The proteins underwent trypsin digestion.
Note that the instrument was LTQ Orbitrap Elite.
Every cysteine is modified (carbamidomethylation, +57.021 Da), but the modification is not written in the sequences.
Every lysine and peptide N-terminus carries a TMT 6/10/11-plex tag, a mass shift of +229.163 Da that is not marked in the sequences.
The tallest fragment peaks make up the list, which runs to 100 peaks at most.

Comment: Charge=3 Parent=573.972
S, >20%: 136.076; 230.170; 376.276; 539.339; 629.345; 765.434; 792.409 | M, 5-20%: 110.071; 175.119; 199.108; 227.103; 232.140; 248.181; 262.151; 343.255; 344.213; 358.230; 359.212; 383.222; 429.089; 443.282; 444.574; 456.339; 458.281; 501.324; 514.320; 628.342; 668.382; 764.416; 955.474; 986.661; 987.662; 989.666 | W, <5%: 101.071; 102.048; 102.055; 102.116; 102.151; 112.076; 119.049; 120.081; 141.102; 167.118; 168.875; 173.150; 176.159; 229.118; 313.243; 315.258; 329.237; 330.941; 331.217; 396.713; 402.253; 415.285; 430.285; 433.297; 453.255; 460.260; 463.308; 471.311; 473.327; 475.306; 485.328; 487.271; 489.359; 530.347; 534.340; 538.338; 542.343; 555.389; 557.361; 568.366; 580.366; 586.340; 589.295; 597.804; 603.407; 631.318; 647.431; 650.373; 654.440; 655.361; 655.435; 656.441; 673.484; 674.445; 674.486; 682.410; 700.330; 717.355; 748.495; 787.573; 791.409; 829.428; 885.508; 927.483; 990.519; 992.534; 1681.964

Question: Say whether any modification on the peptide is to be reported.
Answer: Modifications to report: none.

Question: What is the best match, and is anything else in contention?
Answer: NVADYYPEYK (prob. 99%)

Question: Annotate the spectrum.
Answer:
| m/z | ion |
|---|---|
| 102.055 | imm(E) |
| 136.076 | imm(Y) |
| 199.108 | internal PE-CO |
| 227.103 | internal PE |
| 230.170 | whole tag |
| 344.213 | b1+ |
| 376.276 | y1+ |
| 383.222 | y4++ |
| 415.285 | a2+ |
| 443.282 | b2+ |
| 514.320 | b3+ |
| 539.339 | y2+ |
| 629.345 | b4+ |
| 650.373 | y3-H2O+ |
| 668.382 | y3+ |
| 764.416 | a5+ |
| 765.434 | y4+ |
| 792.409 | b5+ |
| 927.483 | a6+ |
| 955.474 | b6+ |